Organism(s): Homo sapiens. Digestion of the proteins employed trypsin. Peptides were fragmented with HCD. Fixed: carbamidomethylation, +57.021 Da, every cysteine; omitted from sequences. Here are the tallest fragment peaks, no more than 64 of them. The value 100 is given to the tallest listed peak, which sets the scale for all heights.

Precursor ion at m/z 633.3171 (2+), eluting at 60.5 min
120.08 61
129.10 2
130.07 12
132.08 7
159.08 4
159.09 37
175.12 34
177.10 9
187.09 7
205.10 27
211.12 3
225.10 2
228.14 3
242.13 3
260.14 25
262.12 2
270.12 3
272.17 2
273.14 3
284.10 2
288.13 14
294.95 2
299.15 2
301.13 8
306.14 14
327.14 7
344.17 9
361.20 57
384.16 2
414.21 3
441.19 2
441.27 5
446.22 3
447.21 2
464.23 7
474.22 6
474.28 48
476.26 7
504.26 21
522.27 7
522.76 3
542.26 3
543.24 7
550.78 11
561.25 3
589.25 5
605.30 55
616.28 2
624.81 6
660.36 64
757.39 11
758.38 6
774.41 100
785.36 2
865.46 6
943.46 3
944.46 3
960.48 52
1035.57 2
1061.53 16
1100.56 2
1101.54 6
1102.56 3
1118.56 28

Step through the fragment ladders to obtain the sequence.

With m/z 633.3171 and charge 2+, the precursor has a neutral mass of 1264.620 Da.

Starting from water plus a proton (19.018), the y series reads from the C-terminus:
y1 175.12: +156.10 = R
y2 361.20: +186.08 = W
y3 474.28: +113.08 = L/I
y4 660.36: +186.08 = W
y5 774.41: +114.05 = N
y6 960.48: +186.07 = W
y7 1061.53: +101.05 = T
y8 1118.56: +57.03 = G
Whole peptide (MH+) minus the last y ion: 147.07 = F

b-ion series, N-terminus onward, starting at 1.007 (a proton):
b2 205.10: +204.09 = a gap, perhaps F + G
b3 306.14: +101.04 = T

We match the spectrum to FGTWNWIWR, calculated mass 1264.614 Da. The ladders do not distinguish L from I.

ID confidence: high
Ions assigned: 120.08 = imm. F; 159.08 = internal GT; 159.09 = imm. W; 175.12 = y1; 177.10 = a2; 187.09 = b2-H2O; 205.10 = b2; 273.14 = internal WN-CO; 288.13 = b3-H2O; 301.13 = internal WN; 306.14 = b3; 344.17 = y2-NH3; 361.20 = y2; 414.21 = internal NWI; 474.22 = b4-H2O; 474.28 = y3; 522.27 = y7-H2O++; 522.76 = y7-NH3++; 550.78 = y8-H2O++; 589.25 = b5-NH3; 660.36 = y4; 774.41 = y5; 943.46 = y6-NH3; 960.48 = y6; 1061.53 = y7; 1118.56 = y8